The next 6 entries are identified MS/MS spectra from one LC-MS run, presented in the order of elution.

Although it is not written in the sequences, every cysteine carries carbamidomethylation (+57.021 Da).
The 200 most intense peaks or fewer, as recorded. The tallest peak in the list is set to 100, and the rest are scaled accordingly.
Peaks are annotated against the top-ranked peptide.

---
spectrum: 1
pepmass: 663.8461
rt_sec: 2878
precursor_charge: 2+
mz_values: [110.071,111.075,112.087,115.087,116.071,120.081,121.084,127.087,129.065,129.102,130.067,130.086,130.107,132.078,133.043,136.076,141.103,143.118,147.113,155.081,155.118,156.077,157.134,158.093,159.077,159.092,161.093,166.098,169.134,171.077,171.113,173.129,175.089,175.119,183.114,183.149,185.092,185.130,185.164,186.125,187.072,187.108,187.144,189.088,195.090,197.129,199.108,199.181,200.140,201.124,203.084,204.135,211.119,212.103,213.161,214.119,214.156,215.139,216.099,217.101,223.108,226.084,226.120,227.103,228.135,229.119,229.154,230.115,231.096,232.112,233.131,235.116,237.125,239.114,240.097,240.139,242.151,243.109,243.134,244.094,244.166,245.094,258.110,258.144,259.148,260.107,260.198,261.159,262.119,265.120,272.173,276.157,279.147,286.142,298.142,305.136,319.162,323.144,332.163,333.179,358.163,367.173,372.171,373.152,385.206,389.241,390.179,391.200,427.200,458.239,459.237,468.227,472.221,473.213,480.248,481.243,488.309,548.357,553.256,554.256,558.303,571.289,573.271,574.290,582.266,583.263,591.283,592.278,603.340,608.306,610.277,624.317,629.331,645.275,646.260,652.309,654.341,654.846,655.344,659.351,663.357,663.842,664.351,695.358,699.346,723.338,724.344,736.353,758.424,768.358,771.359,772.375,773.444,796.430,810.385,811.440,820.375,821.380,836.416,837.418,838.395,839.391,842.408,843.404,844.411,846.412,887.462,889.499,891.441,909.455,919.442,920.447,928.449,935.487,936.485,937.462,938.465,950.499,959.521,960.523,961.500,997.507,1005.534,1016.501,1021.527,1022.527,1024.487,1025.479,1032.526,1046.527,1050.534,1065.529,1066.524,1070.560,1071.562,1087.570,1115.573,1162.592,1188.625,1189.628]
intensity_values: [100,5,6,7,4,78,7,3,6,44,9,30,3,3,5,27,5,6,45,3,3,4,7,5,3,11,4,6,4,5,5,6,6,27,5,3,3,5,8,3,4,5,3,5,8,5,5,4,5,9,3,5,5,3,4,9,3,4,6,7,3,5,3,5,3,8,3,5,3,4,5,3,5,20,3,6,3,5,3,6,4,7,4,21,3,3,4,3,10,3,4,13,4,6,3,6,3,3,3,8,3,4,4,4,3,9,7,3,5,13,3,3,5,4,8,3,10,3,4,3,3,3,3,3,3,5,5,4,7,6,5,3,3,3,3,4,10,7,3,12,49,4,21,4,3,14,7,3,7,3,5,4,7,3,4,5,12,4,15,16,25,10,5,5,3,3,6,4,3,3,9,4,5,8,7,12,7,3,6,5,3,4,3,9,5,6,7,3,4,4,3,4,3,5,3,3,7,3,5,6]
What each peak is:
110.071  immonium H
147.113  y1
129.102  y1-H2O
130.086  y1-NH3
838.395  b7
258.144  y2-H2O
239.114  b2
276.157  y2
820.375  b7-H2O
937.462  b8
159.092  immonium W
654.341  prec-H2O++
488.309  y4
389.241  y3
919.442  b8-H2O
603.340  y5
938.465  b8 13C
654.846  prec-H2O++ 13C
773.444  y7
286.142  int. GID
959.521  y8
1189.628  y10 13C
1070.560  y9-NH3
1188.625  y10
960.523  y8 13C
610.277  b5
111.075  immonium H 13C
472.221  int. WGID
211.119  a2
553.256  b4
821.380  b7-H2O 13C
372.171  int. QWG
920.447  b8-H2O 13C
473.213  int. TQWG
1032.526  b9-H2O
367.173  b3
1071.562  y9-NH3 13C
1050.534  b9
130.107  y1-H2O 13C
1087.570  y9
259.148  y2-H2O 13C
655.344  prec-H2O++ 13C2
909.455  a8
554.256  b4 13C
Best candidate: HTQWGIDVLEK selected as M+1
Probability correct: 99%
Not ruled out: none
Mods: none
Molecular formula: C60H92N16O18
Calculated monoisotopic mass: 1324.6776 Da
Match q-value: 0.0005
Neutral mass: 1325.678 Da (M+1 peak)

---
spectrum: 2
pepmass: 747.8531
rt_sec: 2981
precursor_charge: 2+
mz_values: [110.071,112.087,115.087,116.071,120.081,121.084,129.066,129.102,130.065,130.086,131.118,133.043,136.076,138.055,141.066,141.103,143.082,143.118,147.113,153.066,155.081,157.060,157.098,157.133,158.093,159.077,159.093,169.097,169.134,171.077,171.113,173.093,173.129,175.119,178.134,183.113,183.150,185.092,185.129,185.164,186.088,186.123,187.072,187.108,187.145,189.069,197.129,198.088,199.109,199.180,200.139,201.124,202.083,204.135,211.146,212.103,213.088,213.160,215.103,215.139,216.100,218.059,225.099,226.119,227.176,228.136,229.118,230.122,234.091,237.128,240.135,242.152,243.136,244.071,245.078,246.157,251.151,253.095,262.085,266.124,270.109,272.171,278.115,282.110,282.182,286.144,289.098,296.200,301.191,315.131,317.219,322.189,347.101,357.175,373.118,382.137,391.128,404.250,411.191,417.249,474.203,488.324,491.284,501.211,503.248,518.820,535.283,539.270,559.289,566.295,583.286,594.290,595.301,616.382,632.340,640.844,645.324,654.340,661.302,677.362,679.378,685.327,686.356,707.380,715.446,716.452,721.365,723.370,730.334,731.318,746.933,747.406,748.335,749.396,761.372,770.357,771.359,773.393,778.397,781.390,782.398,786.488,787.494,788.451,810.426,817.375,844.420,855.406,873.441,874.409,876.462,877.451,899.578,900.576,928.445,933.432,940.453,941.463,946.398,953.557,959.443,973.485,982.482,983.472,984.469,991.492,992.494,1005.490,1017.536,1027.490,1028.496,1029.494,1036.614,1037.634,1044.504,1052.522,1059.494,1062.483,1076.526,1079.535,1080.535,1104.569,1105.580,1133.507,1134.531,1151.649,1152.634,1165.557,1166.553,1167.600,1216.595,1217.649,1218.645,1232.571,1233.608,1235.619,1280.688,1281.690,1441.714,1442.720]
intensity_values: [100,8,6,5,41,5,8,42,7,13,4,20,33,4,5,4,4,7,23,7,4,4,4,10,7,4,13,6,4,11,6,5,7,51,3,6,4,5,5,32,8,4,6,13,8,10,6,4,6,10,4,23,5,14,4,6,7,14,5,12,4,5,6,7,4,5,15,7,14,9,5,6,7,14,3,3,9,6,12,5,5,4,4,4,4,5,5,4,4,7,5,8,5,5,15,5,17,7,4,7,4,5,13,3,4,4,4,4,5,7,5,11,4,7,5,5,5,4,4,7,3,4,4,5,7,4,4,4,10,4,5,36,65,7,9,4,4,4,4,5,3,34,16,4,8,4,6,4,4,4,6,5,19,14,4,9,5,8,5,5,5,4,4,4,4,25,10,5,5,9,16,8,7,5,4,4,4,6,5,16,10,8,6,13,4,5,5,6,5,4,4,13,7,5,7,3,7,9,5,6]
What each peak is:
129.102  y1-H2O
991.492  y9
147.113  y1
133.043  a1
391.128  b3
373.118  b3-H2O
204.135  y2
234.091  a2
491.284  y5
130.086  y1-NH3
187.108  y2-NH3
159.093  immonium W
262.085  b2
992.494  y9 13C
1104.569  y10
677.362  y6
1233.608  y11
404.250  y4
315.131  int. N(deam)QA
876.462  y8
1105.580  y10 13C
357.175  int. LN(deam)Q
317.219  y3
1216.595  y11-NH3
186.123  y2-H2O
501.211  int. N(deam)QAW
Best candidate: CTELN(deam)QAWSSLGK
Probability correct: 98%
Not ruled out: none
Mods: deamidation on N5
Molecular formula: C63H99N17O23S
Calculated monoisotopic mass: 1493.6820 Da
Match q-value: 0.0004
Neutral mass: 1493.692 Da

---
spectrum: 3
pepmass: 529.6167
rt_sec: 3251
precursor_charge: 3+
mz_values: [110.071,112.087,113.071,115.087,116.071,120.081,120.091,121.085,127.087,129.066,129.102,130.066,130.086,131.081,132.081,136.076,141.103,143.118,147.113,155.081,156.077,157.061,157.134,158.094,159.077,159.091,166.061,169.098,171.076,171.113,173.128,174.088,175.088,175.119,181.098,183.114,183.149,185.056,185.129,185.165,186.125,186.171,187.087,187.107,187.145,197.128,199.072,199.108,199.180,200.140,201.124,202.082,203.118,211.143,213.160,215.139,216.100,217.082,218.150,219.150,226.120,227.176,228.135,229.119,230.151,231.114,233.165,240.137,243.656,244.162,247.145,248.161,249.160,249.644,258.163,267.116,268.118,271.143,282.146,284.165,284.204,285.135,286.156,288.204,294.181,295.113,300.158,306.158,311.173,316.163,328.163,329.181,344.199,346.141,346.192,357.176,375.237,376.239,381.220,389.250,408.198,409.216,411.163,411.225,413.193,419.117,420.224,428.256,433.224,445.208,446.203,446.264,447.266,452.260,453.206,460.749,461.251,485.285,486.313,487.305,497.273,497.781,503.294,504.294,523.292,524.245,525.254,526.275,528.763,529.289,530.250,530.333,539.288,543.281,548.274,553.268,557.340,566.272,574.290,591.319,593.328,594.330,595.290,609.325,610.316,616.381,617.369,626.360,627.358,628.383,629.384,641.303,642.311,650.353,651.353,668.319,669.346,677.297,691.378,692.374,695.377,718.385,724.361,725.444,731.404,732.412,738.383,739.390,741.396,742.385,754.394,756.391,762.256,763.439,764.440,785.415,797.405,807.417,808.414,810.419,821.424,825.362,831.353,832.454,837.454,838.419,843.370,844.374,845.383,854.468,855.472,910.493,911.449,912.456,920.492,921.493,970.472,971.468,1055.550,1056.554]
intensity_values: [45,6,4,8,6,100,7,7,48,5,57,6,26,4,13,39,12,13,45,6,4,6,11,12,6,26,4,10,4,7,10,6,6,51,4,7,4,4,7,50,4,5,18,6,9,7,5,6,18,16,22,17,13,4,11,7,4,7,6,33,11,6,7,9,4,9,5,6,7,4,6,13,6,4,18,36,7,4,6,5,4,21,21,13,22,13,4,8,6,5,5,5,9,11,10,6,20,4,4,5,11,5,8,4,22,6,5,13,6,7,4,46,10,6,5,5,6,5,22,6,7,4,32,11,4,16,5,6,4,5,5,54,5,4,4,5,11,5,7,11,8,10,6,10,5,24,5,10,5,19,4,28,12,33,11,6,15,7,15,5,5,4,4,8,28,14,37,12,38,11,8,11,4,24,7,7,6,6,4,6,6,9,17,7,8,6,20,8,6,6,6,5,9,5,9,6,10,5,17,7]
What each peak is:
120.081  immonium F
175.119  y1
110.071  immonium H
503.294  y4
641.303  b5
731.404  y6
616.381  y5
413.193  b3
285.135  b2
375.237  y3
732.412  y6 13C
288.204  y2
642.311  b5 13C
158.094  y1-NH3
504.294  y4 13C
970.472  b8
754.394  b6
121.085  immonium F 13C
832.454  y7
112.087  immonium R-NH3
838.419  b7-NH3
311.173  int. LQS-H2O
526.275  b4
357.176  int. QLD
485.285  y4-H2O
329.181  int. LQS
971.468  b8 13C
376.239  y3 13C
Best candidate: FHQLDITDLQSIR selected as M+1
Probability correct: 99%
Not ruled out: none
Mods: none
Molecular formula: C70H112N20O22
Calculated monoisotopic mass: 1584.8260 Da
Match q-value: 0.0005
Neutral mass: 1585.828 Da (M+1 peak)

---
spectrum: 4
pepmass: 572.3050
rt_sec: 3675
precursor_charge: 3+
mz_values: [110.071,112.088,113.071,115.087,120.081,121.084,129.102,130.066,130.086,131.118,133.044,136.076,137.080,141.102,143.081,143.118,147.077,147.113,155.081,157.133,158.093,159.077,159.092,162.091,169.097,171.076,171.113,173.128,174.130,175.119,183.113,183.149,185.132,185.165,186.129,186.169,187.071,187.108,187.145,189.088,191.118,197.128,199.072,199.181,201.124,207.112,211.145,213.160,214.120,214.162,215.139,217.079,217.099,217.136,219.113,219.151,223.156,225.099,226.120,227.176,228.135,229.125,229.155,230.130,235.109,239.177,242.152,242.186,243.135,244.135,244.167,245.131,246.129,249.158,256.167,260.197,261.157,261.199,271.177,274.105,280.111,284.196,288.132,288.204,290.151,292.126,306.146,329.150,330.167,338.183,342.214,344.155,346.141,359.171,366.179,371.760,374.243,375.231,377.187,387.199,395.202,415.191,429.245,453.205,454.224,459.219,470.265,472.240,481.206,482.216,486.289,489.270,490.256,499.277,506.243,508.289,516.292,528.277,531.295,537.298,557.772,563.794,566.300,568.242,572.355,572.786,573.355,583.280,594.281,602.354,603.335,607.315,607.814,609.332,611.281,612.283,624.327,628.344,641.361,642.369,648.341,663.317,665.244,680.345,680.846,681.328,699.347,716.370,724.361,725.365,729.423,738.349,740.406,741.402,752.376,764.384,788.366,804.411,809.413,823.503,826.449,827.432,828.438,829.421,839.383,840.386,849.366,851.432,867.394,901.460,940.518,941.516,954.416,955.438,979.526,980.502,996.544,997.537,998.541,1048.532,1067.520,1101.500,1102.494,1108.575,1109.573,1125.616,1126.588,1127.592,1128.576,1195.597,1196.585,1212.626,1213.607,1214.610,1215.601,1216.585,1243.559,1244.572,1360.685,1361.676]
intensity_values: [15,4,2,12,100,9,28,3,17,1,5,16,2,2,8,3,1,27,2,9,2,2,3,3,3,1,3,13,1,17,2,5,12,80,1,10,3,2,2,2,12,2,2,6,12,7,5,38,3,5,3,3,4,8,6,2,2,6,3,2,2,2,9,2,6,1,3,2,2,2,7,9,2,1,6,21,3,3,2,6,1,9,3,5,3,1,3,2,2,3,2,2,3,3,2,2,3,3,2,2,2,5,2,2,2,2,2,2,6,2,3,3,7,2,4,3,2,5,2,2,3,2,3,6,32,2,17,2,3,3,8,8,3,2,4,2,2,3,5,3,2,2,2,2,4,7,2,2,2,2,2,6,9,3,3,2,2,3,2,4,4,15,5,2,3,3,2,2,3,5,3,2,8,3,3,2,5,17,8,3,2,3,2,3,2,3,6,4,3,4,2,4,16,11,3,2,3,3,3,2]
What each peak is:
120.081  immonium F
185.165  a2
213.160  b2
129.102  y1-H2O
147.113  y1
260.197  y2
997.537  y9
130.086  y1-NH3
1213.607  y11
110.071  immonium H
827.432  y7
173.128  int. LS-CO
191.118  int. AF-CO
201.124  int. LS
115.087  int. AA-CO
1214.610  y11 13C
186.169  a2 13C
740.406  y6
121.084  immonium F 13C
284.196  b3
603.335  y5
143.081  int. AA
607.315  y11++
998.541  y9 13C
490.256  y4
1126.588  y10
219.113  int. AF
235.109  int. FS
256.167  int. LAA
481.206  int. HLDN(deam)
274.105  int. SEG
225.099  int. SH
828.438  y7 13C
214.162  b2 13C
217.099  int. FS-H2O
1127.592  y10 13C
1195.597  y11-H2O
680.846  y12++
940.518  y8
338.183  int. LSH
1360.685  y12
741.402  y6 13C
1108.575  y10-H2O
261.199  y2 13C
290.151  int. AAF
607.814  y11++ 13C
171.113  int. GL
187.071  int. EG
143.118  int. GL-CO
306.146  int. AFS
979.526  y9-H2O
375.231  y3
566.300  prec-H2O+++
183.113  int. LS-H2O
377.187  int. AAFS
366.179  int. HLD
1196.585  y11-NH3
1361.676  y12 13C
1109.573  y10-H2O 13C
159.077  int. EG-CO
941.516  y8 13C
980.502  y9-NH3
563.794  y10++
716.370  y13++
809.413  y7-H2O
242.186  y2-H2O
499.277  y9++
472.240  y4-H2O
174.130  int. LS-CO 13C
Best candidate: VLAAFSEGLSHLDN(deam)LK
Probability correct: 95%
Not ruled out: none
Mods: deamidation on N14
Molecular formula: C77H123N19O25
Calculated monoisotopic mass: 1713.8938 Da
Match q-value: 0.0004
Neutral mass: 1713.893 Da

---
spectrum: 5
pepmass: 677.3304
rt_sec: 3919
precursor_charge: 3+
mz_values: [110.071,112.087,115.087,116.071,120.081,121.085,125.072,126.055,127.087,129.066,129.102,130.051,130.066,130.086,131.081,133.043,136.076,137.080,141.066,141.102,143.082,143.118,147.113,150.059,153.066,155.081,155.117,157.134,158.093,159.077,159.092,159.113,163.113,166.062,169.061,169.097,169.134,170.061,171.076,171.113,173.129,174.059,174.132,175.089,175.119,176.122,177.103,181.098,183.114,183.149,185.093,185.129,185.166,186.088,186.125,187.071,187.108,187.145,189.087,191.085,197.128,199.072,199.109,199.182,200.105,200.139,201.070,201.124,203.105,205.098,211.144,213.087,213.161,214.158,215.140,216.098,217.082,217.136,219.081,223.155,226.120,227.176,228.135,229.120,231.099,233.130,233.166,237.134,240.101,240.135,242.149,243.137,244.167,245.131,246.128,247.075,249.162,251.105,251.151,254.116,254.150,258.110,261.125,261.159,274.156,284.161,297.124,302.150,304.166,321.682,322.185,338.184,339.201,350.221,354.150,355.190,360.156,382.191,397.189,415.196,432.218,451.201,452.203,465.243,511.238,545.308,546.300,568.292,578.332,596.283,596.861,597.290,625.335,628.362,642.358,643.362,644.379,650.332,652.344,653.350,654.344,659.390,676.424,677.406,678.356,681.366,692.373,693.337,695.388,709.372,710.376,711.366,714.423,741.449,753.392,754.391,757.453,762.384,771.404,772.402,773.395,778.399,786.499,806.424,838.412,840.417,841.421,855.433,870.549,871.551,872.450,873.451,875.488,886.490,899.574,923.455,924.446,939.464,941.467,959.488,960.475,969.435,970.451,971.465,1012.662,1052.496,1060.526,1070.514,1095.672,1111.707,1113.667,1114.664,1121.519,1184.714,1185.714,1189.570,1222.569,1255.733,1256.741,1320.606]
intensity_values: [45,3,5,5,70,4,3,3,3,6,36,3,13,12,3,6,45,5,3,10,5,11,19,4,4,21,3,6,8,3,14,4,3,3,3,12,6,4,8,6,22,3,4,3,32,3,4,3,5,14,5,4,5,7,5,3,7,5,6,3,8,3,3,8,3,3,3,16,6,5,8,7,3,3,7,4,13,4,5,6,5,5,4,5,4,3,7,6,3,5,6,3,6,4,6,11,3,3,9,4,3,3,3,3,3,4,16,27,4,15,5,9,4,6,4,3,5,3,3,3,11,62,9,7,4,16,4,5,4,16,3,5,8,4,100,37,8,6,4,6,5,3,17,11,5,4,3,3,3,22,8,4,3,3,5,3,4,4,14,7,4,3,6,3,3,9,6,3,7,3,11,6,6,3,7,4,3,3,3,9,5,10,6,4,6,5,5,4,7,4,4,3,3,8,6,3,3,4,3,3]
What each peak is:
642.358  y5
110.071  immonium H
643.362  y5 13C
175.119  y1
709.372  b6
545.308  y4
596.283  b5
321.682  y5++
771.404  y6
872.450  y7
432.218  y3
247.075  b2
969.435  b8
840.417  b7
959.488  y8
710.376  b6 13C
625.335  y5-NH3
158.093  y1-NH3
465.243  int. DIVH
772.402  y6 13C
350.221  int. IVH
873.451  y7 13C
841.421  b7 13C
1060.526  y9
360.156  b3
568.292  a5
597.290  b5 13C
753.392  y6-H2O
1052.496  b9-H2O
322.185  y5++ 13C
219.081  a2
511.238  int. HLME
339.201  int. PLQ
1070.514  b9
304.166  y2
941.467  y8-H2O
112.087  immonium R-NH3
415.196  y3-NH3
754.391  y6-H2O 13C
1320.606  y11
355.190  b6++
176.122  y1 13C
382.191  int. HLM
1189.570  y10
855.433  y7-NH3
Best candidate: MDIVHLMETSTEPLQER selected as M+1
Probability correct: 99%
Not ruled out: none
Mods: none
Molecular formula: C85H141N23O30S2
Calculated monoisotopic mass: 2027.9656 Da
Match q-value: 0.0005
Neutral mass: 2028.969 Da (M+1 peak)

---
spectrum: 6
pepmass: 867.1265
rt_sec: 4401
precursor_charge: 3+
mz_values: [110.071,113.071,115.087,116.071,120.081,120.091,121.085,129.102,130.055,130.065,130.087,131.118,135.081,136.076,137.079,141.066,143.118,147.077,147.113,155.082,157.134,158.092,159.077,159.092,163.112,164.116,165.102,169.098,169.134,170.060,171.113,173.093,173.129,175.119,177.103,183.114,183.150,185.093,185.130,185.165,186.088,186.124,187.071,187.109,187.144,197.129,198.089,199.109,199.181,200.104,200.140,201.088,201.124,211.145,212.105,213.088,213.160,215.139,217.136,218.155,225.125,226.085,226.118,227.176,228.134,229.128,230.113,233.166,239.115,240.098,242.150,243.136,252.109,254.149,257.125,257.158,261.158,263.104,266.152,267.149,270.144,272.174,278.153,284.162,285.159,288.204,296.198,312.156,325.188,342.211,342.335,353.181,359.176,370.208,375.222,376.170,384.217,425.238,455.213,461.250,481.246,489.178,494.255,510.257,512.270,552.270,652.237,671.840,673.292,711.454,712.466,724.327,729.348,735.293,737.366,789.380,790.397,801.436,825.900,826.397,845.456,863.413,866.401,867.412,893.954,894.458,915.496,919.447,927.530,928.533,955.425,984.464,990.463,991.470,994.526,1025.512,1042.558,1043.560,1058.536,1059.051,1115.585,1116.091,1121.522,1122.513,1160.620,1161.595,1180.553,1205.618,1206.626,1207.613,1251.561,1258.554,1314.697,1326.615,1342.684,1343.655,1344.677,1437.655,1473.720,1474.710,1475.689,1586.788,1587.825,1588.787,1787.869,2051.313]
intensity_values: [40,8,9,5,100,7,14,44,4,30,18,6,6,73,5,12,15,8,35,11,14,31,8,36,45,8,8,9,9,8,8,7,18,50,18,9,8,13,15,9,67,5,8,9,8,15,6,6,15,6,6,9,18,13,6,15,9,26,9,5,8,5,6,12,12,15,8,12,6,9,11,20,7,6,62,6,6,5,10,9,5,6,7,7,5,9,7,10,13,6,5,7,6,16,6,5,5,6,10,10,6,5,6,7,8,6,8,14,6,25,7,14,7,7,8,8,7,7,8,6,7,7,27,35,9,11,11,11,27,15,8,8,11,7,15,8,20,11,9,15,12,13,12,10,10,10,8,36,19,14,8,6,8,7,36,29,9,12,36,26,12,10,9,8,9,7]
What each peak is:
136.076  immonium Y
186.088  b2
257.125  b3
175.119  y1
110.071  immonium H
1205.618  y10
1473.720  y12
1342.684  y11
158.092  a2
927.530  y8
711.454  y6
1042.558  y9
1206.626  y10 13C
370.208  b4
928.533  y8 13C
229.128  a3
671.840  y11++
325.188  int. PNL
894.458  y15++ 13C
1043.560  y9 13C
1586.788  y13
1058.536  y18++
240.098  b3-NH3
893.954  y15++
737.366  y12++
984.464  b18-NH3++
1025.512  y9-NH3
353.181  b4-NH3
257.158  y2-NH3
239.115  b3-H2O
137.079  immonium Y 13C
Best candidate: NAALLESISLIMHYDSEPNLLVR selected as M+1
Probability correct: 99%
Not ruled out: none
Mods: none
Molecular formula: C115H188N30O36S
Calculated monoisotopic mass: 2597.3523 Da
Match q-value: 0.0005
Neutral mass: 2598.358 Da (M+1 peak)

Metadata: Sample from Oryctolagus cuniculus. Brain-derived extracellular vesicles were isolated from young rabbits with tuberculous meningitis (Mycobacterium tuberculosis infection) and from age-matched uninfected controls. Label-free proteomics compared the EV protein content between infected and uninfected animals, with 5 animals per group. Experimental condition: material: brain-derived extracellular vesicles. Digestion was done with trypsin. The data come from Orbitrap Exploris 240.